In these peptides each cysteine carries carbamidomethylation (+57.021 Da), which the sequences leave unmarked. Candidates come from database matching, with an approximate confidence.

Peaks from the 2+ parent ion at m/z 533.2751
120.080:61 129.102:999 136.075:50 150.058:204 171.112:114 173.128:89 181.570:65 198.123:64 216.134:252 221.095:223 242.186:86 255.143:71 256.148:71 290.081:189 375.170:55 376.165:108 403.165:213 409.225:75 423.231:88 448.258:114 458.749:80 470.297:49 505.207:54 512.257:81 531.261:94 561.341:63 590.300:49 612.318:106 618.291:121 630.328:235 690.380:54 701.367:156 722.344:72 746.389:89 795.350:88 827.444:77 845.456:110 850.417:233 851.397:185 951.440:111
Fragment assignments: y1 +M = 150.058, y2 +A = 221.095, y4 +KV = 448.258, y5 +I = 561.341, y6 +E = 690.380, y7 +C = 850.417, b2 +SK = 216.134, b3 +C = 376.165, b4 +E = 505.207, b5 +I = 618.291, b6 +K = 746.389, b7 +V = 845.456, b7^2 = 423.231, b8^2 +A = 458.749, b2-H2O = 198.123, b7-H2O = 827.444, a5 = 590.300, int. CEI = 403.165, int. EIKV = 470.297, int. KCEI = 531.261
Proposed peptides:
- SKCEIKVAM [99%]
Mods: only the fixed ones | Formula: C44H80N12O14S2 | Theoretical neutral mass: 1064.5358 Da | Mass error: -0.2 ppm | Intensity explained: 44% | Bond coverage: 7 of 8 | Species: Homo sapiens | Neutral mass: 1064.536 Da | Termini: one end was not made by the enzyme | Residues whose order the peaks leave open: S1-K2

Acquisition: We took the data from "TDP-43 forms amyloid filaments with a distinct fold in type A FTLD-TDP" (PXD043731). The origin of the sample is Homo sapiens. The protease here was chymotrypsin. Note that the data were acquired on Orbitrap Eclipse with HCD fragmentation.